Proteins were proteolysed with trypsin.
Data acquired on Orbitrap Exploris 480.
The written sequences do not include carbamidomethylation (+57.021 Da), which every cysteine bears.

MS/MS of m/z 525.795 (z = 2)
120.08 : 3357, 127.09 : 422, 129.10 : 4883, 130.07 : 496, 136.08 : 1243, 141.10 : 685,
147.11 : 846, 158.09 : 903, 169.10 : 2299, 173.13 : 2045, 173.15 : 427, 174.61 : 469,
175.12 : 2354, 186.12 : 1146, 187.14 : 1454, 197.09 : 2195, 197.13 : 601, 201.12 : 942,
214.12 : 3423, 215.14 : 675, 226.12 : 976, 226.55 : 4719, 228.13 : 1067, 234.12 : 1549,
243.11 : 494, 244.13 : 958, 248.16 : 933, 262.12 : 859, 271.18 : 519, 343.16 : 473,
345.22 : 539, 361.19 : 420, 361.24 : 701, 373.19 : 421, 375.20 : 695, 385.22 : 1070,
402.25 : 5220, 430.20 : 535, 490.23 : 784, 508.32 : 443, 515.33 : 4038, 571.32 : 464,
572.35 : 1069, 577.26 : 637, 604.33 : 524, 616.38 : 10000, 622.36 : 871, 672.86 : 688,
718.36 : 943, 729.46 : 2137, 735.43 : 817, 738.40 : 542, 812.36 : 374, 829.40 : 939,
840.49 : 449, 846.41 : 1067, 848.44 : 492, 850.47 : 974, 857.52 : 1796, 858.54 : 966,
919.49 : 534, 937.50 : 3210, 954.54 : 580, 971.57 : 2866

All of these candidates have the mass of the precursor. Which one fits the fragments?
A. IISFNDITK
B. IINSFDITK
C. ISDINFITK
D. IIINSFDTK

C, that is, ISDINFITK.

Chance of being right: 0.99
Identified fragments: y1 at 147.11, y2 at 248.16, y3 at 361.24, y4 at 508.32, y5 at 622.36, y7 at 850.47, y8 at 937.50, b2 at 201.12, y1-H2O at 129.10, y8-H2O at 919.49, a2 at 173.13, immonium F at 120.08
Probable co-eluting peptide: VNFDKNQITLGGLR (3+, m/z 525.63): y1 at 175.12, b2 at 214.12, y3 at 345.22, y4 at 402.25, y5 at 515.33, y6 at 616.38, b6 at 718.36, y7 at 729.46, b7 at 846.41, y8 at 857.52, y9 at 971.57